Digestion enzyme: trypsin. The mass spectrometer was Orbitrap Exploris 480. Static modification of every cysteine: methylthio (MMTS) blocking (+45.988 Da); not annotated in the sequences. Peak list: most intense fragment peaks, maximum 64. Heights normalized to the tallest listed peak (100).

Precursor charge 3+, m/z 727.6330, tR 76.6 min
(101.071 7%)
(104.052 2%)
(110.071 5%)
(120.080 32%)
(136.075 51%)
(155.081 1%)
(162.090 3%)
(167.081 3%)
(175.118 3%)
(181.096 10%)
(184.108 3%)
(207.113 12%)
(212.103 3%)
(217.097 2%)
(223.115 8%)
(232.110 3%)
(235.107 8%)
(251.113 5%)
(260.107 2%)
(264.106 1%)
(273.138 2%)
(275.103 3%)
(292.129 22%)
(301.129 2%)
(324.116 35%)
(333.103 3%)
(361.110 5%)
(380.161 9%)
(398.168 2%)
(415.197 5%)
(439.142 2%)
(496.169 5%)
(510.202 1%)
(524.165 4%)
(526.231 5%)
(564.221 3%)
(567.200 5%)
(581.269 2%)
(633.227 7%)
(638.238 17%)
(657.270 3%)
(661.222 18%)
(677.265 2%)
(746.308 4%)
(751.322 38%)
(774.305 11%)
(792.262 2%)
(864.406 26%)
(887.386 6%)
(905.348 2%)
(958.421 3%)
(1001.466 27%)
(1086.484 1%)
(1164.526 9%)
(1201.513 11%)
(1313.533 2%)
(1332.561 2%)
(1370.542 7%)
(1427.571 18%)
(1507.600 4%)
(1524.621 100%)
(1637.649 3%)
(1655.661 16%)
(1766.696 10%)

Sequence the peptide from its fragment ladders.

The uncharged mass of the precursor at m/z 727.6330 (3+) is 2179.877 Da.

y ladder, starting at 19.018 for water plus a proton, read from the C-terminus:
y1 175.118: +156.100 = R
y2 324.116: +148.998 = C(+45.99)
y3 439.142: +115.026 = D
y4 567.200: +128.058 = Q
y5 638.238: +71.038 = A
y6 751.322: +113.084 = L/I
y7 864.406: +113.084 = L/I
y8 1001.466: +137.060 = H
y9 1164.526: +163.060 = Y
y10 1313.533: +149.007 = C(+45.99)
y11 1370.542: +57.009 = G
y12 1427.571: +57.029 = G
y13 1524.621: +97.050 = P
y14 1655.661: +131.040 = M
Interval from the last y ion to the full peptide (MH+): 525.22 = an unresolved gap

b ladder, starting at 1.007 for a proton, read from the N-terminus:
b2 235.107: +234.100 = a gap, perhaps A + Y, or F + S, or H + P
b3 398.168: +163.061 = Y
b4 526.231: +128.063 = Q
b5 657.270: +131.039 = M

Together the steps give {234.100}YQMPGGCYHLLAQDCR, with each open stretch written as its mass. Each L may be isoleucine.

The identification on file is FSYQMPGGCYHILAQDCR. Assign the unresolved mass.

234.100 = FS (calculated 234.100)
Calculated mass 2179.877 Da; observed 2179.877 Da.

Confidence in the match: 99%
Assignments:
101.071: imm. Q
104.052: imm. M
110.071: imm. H
120.080: imm. F
136.075: imm. Y
155.081: int. PG
175.118: y1
207.113: a2
212.103: int. PGG
217.097: b2-H2O
232.110: int. QM-CO
235.107: b2
260.107: int. QM
292.129: int. YQ
301.129: int. YH
324.116: y2
380.161: b3-H2O
398.168: b3
439.142: y3
510.202: int. SYQM
524.165: int. PGGCY
526.231: b4
567.200: y4
638.238: y5
657.270: b5
661.222: int. PGGCYH
677.265: y11-NH3²⁺
751.322: y6
864.406: y7
1001.466: y8
1164.526: y9
1313.533: y10
1370.542: y11
1427.571: y12
1507.600: y13-NH3
1524.621: y13
1637.649: y14-H2O
1655.661: y14
1766.696: y15-NH3